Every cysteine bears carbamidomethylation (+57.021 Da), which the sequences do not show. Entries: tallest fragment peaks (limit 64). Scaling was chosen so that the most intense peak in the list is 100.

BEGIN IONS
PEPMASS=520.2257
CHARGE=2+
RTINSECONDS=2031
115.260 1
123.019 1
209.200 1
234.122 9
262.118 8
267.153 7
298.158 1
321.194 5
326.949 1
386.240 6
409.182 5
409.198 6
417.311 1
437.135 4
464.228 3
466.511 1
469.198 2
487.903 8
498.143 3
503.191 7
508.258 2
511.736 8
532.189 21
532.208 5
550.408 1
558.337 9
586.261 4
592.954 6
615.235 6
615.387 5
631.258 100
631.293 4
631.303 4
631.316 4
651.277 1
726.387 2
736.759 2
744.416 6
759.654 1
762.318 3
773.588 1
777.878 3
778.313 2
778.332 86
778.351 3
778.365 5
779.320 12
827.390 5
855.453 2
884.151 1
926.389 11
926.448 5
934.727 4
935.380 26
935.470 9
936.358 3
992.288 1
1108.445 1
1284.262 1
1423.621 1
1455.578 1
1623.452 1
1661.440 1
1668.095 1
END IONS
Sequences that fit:
#1 NFFVNY[Phospho]R	0.85
#2 other	0.15
Mods: phosphorylation on Y6 | Formula: C46H63N12O14P | Mass error: +4.2 ppm | Bonds covered: 3 of 6 | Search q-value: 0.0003
Annotation:
631.258	y4
778.332	y5
532.189	y3
234.122	a2
262.118	b2
409.182	b3
508.258	b4

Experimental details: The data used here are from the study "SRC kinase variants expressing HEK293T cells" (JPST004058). Sample: Homo sapiens. Conditions of this sample: strain: HEK293T; material: cell lysate; extract: TiO2 phosphopeptide enrichment. enzyme=trypsin.